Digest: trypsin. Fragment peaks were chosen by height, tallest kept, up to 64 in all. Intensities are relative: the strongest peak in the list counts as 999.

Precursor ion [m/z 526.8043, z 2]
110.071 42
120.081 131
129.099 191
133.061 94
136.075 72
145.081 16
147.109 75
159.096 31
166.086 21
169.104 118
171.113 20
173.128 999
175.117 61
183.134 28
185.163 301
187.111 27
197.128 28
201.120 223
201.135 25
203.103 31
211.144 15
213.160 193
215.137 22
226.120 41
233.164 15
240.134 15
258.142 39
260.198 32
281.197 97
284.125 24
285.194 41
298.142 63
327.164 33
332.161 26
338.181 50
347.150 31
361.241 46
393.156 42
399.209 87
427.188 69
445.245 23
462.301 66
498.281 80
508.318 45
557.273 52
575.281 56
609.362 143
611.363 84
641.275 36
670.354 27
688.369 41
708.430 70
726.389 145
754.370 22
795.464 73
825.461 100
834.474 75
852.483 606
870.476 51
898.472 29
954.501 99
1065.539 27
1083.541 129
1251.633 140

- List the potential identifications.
  SLGSVFTTIK
Reliability: 99%

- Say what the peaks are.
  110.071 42 unknown
120.081 131 imm. F
129.099 191 unknown
133.061 94 unknown
136.075 72 unknown
145.081 16 unknown
147.109 75 unknown
159.096 31 unknown
166.086 21 unknown
169.104 118 unknown
171.113 20 LG internal
173.128 999 a2
175.117 61 unknown
183.134 28 unknown
185.163 301 unknown
187.111 27 unknown
197.128 28 unknown
201.120 223 b2
201.135 25 unknown
203.103 31 TT internal
211.144 15 unknown
213.160 193 unknown
215.137 22 unknown
226.120 41 unknown
233.164 15 unknown
240.134 15 b3-H2O
258.142 39 b3
260.198 32 y2
281.197 97 unknown
284.125 24 unknown
285.194 41 unknown
298.142 63 unknown
327.164 33 b4-H2O
332.161 26 unknown
338.181 50 unknown
347.150 31 unknown
361.241 46 y3
393.156 42 unknown
399.209 87 unknown
427.188 69 unknown
445.245 23 unknown
462.301 66 unknown
498.281 80 unknown
508.318 45 unknown
557.273 52 unknown
575.281 56 unknown
609.362 143 y5
611.363 84 unknown
641.275 36 unknown
670.354 27 unknown
688.369 41 unknown
708.430 70 y6
726.389 145 unknown
754.370 22 unknown
795.464 73 y7
825.461 100 unknown
834.474 75 y8-H2O
852.483 606 y8
870.476 51 unknown
898.472 29 unknown
954.501 99 unknown
1065.539 27 unknown
1083.541 129 unknown
1251.633 140 unknown

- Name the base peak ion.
  For m/z 173.128, the assignment is a2: the first 2 residues (SL), charge 1+, minus CO.

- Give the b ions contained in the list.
  b2 and b3.

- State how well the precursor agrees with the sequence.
  Using the theoretical m/z of 526.8030, one obtains an error of +2.5 ppm.